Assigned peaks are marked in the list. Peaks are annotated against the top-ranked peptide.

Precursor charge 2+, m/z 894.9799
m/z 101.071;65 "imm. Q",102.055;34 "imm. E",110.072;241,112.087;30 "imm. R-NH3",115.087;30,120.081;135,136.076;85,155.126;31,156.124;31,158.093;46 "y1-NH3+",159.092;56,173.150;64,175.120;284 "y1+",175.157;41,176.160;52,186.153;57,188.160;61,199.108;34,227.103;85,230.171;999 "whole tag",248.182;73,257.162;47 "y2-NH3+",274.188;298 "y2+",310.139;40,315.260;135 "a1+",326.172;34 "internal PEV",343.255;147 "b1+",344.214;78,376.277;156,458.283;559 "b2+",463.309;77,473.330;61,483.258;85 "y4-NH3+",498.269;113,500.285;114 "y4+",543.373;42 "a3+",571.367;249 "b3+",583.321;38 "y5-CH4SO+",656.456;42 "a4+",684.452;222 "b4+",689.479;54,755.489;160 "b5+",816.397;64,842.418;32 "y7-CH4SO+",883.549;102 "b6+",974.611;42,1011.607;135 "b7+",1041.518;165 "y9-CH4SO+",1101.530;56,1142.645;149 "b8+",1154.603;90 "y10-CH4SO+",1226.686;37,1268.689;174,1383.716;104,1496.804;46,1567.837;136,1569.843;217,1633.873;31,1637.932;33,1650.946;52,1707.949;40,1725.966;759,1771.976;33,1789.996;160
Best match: (tmt)-LDLIAQQMM(ox)PEVR [probable] / (tmt)-LDLIAQQM(ox)MPEVR [outside chance]
Too few site-determining ions to place the modification firmly.
Modified residues: a TMT 6/10/11-plex tag on the N-terminus and oxidation on M9; Elemental formula: C74[13C]4H134N19[15N]O23S2; Calculated monoisotopic mass: 1787.9477 Da; Mass error: -1.4 ppm; Intensity explained: 54%; Bond coverage: 11 of 12; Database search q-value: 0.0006; Precursor neutral mass: 1787.945 Da

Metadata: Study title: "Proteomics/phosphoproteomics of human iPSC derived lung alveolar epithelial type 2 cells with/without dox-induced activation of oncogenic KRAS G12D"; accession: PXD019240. Species: Homo sapiens. The sample: strain: iPSC line with NKX2-1 GFP and SFTPC tdTomato reporters; material: iPSC-derived alveolar epithelial type 2 cells; genotype: doxycycline-inducible KRAS G12D in AAVS1; extract: whole proteome; tmt mix: doxycycline vs vehicle. Cleaved with trypsin. Measurements were performed with Q Exactive HF-X as the instrument. The software merged each recognised isotope cluster into one peak at charge 1.